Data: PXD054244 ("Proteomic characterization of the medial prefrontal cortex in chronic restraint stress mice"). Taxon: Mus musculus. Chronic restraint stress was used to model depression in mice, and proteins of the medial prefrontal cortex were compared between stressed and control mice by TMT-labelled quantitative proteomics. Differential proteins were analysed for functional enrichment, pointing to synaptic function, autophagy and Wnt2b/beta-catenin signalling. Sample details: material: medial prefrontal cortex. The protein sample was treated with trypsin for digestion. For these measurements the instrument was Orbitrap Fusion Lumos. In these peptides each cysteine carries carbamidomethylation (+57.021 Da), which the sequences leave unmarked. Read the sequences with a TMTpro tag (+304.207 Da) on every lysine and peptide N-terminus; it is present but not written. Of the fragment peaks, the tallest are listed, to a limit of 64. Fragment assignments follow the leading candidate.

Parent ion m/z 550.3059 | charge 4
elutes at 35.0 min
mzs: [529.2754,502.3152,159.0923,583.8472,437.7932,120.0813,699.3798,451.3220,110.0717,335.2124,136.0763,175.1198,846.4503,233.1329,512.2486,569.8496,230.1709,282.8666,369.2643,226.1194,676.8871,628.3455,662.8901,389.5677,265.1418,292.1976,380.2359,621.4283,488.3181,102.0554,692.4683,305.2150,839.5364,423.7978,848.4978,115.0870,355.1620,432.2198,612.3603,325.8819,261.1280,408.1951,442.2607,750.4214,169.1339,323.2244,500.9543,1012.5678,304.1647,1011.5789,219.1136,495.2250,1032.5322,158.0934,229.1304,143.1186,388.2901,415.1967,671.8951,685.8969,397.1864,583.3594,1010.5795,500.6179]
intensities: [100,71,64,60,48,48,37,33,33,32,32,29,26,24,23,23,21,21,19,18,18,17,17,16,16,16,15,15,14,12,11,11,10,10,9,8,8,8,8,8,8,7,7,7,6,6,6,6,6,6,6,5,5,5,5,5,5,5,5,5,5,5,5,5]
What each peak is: imm(E) 102.0554, imm(H) 110.0717, imm(F) 120.0813, imm(Y) 136.0763, y1-NH3 158.0934, imm(W) 159.0923, y1 175.1198, int(FA) 219.1136, int(PQ) 226.1194, y4²⁺ 265.1418, b2³⁺ 292.1976, y2 304.1647, intact tag 305.2150, b3³⁺ 335.2124, int(PQE) 355.1620, b1²⁺ 369.2643, b4³⁺ 389.5677, y3-NH3 415.1967, y3 432.2198, b2²⁺ 437.7932, b6³⁺ 500.6179, b6³⁺+i 500.9543, b3²⁺ 502.3152, y4-NH3 512.2486, y4 529.2754, b4²⁺ 583.8472, y5 628.3455, b5²⁺ 676.8871, y6 699.3798, b6²⁺ 750.4214, y7 846.4503, y8 1032.5322
First choice: KHEYWFAVPQER
Reliability: 0.99
Elemental formula: C91[13C]14H154N22[15N]4O25
Calculated monoisotopic mass: 2197.1930 Da
Bonds covered: 11 of 11
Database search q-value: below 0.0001
Protein match: Oxidation resistance protein 1 (Oxr1, Q4KMM3)
Measured neutral mass: 2197.194 Da
Order not shown by the fragments: none